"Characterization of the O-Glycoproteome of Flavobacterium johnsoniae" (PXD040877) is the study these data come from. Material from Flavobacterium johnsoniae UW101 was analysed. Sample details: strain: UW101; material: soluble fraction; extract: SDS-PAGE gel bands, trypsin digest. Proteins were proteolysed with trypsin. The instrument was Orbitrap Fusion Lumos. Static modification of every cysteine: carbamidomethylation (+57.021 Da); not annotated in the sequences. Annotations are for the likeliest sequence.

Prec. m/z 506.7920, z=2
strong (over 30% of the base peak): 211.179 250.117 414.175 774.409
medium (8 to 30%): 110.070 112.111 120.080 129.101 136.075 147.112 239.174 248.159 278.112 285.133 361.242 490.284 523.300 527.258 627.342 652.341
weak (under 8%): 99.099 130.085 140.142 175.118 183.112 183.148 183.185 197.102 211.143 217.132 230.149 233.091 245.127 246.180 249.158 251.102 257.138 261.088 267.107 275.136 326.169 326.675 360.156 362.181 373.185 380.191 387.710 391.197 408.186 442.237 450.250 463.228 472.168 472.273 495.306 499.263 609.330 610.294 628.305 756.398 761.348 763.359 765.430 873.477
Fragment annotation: 110.070 [immonium H], 112.111 [a1], 120.080 [immonium F], 129.101 [y1-H2O], 130.085 [y1-NH3], 147.112 [y1], 211.179 [a2], 230.149 [y2-H2O], 239.174 [b2], 248.159 [y2], 257.138 [int(FH-CO)], 267.107 [int(HE)], 285.133 [int(FH)], 326.675 [b5++], 361.242 [y3], 362.181 [int(HEI-H2O)], 380.191 [int(HEI)], 387.710 [y6++], 414.175 [int(FHE)], 472.273 [y4-H2O], 490.284 [y4], 495.306 [a4], 523.300 [b4], 527.258 [int(FHEI)], 609.330 [y5-H2O], 627.342 [y5], 652.341 [b5], 756.398 [y6-H2O], 765.430 [b6], 774.409 [y6], 873.477 [y7]
Putative peptide: (+26.02)-IVFHEITK (high)
Bonds covered: 7 of 7
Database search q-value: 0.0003
Order not fixed by the main ion series: none